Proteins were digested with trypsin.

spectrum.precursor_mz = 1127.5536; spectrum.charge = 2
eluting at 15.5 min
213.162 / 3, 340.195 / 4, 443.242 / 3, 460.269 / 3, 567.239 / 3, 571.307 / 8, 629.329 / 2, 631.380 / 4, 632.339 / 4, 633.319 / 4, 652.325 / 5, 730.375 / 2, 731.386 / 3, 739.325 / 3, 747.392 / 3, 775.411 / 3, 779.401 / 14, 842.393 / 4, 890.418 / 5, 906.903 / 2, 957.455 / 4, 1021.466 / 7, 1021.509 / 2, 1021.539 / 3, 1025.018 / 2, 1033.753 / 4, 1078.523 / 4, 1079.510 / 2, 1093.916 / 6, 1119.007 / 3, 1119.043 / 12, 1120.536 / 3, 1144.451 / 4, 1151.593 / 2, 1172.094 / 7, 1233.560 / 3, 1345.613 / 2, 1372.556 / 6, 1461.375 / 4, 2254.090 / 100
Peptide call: VLETQGFDTNQEIFQELSR
Probability correct: 90%
Runners-up: none
Modified residues: none
Chemical formula: C98H152N26O35
Error: +0.6 ppm
Share of listed intensity explained: 65%
Bonds covered: 8 of 18
Neutral mass: 2253.093 Da
Stretches of unproven order: V1-L2, E3-T4, G6-F7, T9-Q11, E12-I13, Q15-R19
Fragment ions: 213.162: b2 | 443.242: b4 | 571.307: b5 | 632.339: y5 | 775.411: b7 | 779.401: y6 | 842.393: y14^2 | 890.418: b8 | 1021.466: y17^2 | 1021.539: y8 | 1119.043: parent-NH3^2 | 1233.560: b11 | 1345.613: b12-NH3 | 2254.090: parent